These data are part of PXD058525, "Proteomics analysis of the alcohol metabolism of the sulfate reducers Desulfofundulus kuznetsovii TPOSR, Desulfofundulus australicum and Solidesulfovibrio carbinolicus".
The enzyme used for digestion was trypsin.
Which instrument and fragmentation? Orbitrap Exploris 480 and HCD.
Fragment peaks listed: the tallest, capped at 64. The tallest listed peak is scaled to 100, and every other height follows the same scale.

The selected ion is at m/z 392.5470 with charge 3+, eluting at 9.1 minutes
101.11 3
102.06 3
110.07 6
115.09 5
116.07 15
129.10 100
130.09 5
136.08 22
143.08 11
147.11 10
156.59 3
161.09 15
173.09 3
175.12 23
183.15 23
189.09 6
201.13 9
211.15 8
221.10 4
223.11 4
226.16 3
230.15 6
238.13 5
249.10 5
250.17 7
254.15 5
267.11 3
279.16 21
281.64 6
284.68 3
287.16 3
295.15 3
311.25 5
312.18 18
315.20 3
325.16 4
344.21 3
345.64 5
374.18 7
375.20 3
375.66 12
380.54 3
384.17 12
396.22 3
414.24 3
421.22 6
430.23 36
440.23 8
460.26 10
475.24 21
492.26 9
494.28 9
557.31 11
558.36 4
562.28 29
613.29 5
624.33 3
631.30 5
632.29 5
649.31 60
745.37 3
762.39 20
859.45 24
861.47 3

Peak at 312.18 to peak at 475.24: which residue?
Difference 163.06, in line with tyrosine (Y) (residue mass 163.06).

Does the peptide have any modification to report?
None to report.

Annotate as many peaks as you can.
175.12 (y1 +R), 312.18 (y2 +H), 156.59 (y2²⁺), 475.24 (y3 +Y), 238.13 (y3²⁺), 562.28 (y4 +S), 281.64 (y4²⁺), 649.31 (y5 +S), 325.16 (y5²⁺), 762.39 (y6 +L), 859.45 (y7 +P), 430.23 (y7²⁺), 494.28 (y8²⁺ +K), 189.09 (b2 +ST), 414.24 (b4 +KP), 295.15 (y2-NH3), 631.30 (y5-H2O), 632.29 (y5-NH3), 745.37 (y6-NH3), 421.22 (y7-H2O²⁺), 396.22 (b4-H2O), 492.26 (b9-H2O²⁺), 161.09 (a2), 183.15 (int(PL-CO)), 201.13 (int(LS)), 211.15 (int(PL)), 226.16 (int(KP)), 230.15 (int(TK)), 101.11 (K immonium), 110.07 (H immonium), 136.08 (Y immonium)

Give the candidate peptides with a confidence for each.
  STKPLSSYHR: confident, 99%